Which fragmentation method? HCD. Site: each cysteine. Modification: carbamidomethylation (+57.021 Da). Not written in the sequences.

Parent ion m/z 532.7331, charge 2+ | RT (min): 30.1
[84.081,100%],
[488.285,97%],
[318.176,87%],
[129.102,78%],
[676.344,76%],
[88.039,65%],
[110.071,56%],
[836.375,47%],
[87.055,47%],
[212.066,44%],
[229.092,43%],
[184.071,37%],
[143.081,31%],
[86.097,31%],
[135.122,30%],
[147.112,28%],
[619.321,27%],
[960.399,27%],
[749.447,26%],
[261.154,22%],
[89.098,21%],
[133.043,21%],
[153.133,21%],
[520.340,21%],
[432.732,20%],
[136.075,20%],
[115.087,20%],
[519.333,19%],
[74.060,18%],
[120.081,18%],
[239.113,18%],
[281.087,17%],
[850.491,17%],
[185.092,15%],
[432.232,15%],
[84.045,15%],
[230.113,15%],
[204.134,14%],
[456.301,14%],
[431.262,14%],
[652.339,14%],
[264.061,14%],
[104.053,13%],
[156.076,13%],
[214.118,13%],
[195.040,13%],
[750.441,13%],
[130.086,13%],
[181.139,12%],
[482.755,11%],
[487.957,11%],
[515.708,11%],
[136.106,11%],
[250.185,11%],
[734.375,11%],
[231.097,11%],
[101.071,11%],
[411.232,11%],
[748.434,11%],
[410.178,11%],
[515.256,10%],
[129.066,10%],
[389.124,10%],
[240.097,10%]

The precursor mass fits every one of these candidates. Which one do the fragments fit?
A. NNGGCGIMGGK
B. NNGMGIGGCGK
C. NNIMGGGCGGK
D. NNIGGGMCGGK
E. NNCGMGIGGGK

Chosen: E (NNCGMGIGGGK). b and y ions that find a matching peak: 5 for A, 4 for B, 5 for C, 5 for D and 11 for E.

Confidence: 99%
Fragment annotation:
- 84.081: K-NH3 immonium
- 86.097: L/I immonium
- 87.055: a1
- 104.053: M immonium
- 129.102: y1-H2O
- 130.086: y1-NH3
- 133.043: C(cam) immonium
- 147.112: y1
- 204.134: y2
- 212.066: b2-NH3
- 229.092: b2
- 261.154: y3
- 318.176: y4
- 389.124: b3
- 410.178: y9-NH3^2+
- 431.262: y5
- 488.285: y6
- 619.321: y7
- 676.344: y8
- 836.375: y9